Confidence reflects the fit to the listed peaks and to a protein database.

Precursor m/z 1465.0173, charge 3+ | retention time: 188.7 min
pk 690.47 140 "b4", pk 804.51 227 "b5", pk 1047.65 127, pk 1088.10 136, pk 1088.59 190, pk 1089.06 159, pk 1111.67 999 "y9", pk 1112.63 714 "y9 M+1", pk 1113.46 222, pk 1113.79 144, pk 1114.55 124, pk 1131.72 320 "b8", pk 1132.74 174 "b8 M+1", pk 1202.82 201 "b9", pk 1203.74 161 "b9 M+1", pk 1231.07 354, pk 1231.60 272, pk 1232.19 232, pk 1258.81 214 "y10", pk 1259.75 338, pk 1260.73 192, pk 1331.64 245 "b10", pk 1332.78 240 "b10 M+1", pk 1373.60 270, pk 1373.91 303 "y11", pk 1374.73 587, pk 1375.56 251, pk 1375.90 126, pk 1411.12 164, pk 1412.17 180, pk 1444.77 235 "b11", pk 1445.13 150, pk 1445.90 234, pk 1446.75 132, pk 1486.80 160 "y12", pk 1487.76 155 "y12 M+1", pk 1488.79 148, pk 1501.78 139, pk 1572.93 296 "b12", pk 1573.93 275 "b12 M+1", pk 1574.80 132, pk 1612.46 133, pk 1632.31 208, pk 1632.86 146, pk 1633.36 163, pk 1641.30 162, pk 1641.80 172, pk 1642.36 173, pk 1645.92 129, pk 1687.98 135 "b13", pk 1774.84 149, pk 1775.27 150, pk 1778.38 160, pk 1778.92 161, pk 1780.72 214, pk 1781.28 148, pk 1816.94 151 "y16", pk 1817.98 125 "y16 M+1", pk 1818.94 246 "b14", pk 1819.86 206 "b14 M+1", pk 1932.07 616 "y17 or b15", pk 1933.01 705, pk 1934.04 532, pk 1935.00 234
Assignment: [+304.2054]-SLGQNPTEAELQDMINEVDADGN[+0.9840]GTIDFPEFLTMM[+15.9949]AR at M+2
Probability: 65%
Also possible: [+304.2054]-SLGQNPTEAELQDMINEVDADGNGTIDFPEFLTMM[+15.9949]AR at M+3, probability 10%; [+304.2054]-SLGQNPTEAELQDMINEVDADGNGTIDFPEFLTM[+15.9949]MAR at M+3, probability 5%; [+304.2054]-SLGQNPTEAELQDMIN[+0.9840]EVDADGNGTIDFPEFLTMM[+15.9949]AR at M+2, probability 5%

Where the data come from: The sample was prepared from Mus musculus. Proteins were digested with trypsin. Peptides were fragmented with CID and the spectra were recorded on Orbitrap Fusion. Fragments were measured at unit resolution, so match them within 0.5 m/z.